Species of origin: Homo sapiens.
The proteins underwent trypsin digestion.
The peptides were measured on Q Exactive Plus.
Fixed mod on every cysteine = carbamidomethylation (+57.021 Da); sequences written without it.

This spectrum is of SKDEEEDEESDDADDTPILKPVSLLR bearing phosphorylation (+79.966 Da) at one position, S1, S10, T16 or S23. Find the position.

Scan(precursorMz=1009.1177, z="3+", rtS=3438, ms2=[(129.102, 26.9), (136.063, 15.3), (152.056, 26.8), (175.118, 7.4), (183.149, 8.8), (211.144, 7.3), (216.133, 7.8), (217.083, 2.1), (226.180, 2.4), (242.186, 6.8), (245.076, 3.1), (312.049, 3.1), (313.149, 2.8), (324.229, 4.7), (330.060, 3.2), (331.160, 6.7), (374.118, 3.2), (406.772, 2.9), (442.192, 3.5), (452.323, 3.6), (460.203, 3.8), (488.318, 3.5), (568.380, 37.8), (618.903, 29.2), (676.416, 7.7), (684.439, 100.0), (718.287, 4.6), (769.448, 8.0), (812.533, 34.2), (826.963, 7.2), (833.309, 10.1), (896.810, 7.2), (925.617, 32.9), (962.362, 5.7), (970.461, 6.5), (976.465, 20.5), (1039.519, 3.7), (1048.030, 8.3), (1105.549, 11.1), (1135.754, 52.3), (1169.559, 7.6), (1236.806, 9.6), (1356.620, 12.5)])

The site is S10: SKDEEEDEES[+79.9663]DDADDTPILKPVSLLR. Fits S10, not T16: y11++ at 618.903, y14++ at 769.448 and y11 at 1236.806. Modification at S10 explains b2 at 216.133, b3 at 331.160 and b7 at 833.309; modification at S1 does not. y10++ at 568.380, y6 at 684.439 and y10 at 1135.754 will fit S10 but will not fit S23.

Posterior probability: 99%
Fragment matches: y6 at 684.439 | y10 at 1135.754 | y10++ at 568.380 | y7 at 812.533 | y8 at 925.617 | y11++ at 618.903 | parent-H3PO4+++ at 976.465 | y24-H3PO4++ at 1356.620 | y20-H3PO4++ at 1105.549 | b7 at 833.309 | y11 at 1236.806 | int PI-CO at 183.149 | y19-H3PO4++ at 1048.030 | y14++ at 769.448 | b2 at 216.133 | y12++ at 676.416 | y1 at 175.118 | int PI at 211.144 | b16-H3PO4++ at 896.810 | y15++ at 826.963 | int LK at 242.186 | b3 at 331.160 | b8 at 962.362 | int PIL at 324.229 | b6 at 718.287 | b4 at 460.203 | int PILK at 452.323 | b4-H2O at 442.192 | y4 at 488.318 | int DEE at 374.118 | int DE at 245.076 | y7++ at 406.772 | b3-H2O at 313.149 | int DT at 217.083